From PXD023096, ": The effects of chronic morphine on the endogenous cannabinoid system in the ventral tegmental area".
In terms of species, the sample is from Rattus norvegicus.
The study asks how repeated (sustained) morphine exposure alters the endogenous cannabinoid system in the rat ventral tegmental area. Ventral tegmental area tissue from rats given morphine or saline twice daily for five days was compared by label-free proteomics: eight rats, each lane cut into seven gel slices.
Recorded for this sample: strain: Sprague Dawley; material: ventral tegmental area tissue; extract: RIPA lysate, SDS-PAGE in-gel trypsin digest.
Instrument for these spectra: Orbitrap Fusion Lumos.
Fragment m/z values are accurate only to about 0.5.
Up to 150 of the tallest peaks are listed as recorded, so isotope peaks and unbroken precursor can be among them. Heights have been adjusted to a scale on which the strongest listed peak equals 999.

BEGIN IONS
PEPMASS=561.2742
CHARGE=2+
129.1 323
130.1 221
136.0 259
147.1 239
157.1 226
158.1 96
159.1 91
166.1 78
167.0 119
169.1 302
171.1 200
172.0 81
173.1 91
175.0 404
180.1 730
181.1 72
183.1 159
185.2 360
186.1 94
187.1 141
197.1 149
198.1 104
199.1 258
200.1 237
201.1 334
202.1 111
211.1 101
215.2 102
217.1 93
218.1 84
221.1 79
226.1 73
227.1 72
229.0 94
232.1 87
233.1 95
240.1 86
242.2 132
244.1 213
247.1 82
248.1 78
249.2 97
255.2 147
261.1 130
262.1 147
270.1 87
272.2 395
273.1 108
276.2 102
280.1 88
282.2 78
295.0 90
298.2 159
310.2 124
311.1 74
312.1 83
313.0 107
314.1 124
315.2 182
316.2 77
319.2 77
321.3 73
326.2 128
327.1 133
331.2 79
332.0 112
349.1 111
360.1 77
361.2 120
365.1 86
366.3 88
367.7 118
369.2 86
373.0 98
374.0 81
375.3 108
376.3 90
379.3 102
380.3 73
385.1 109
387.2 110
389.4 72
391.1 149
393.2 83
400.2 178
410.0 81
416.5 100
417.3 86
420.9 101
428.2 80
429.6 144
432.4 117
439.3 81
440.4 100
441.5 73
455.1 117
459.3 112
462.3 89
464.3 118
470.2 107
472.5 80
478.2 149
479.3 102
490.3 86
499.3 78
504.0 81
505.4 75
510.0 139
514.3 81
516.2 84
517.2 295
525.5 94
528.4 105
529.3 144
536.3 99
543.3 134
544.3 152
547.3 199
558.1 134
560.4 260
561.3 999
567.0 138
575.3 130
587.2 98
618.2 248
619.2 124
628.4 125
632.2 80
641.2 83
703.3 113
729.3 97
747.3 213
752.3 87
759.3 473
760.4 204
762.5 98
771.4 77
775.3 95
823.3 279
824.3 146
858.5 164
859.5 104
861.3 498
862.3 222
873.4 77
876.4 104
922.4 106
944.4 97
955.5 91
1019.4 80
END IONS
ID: not identified
Observed mass: 1120.534 Da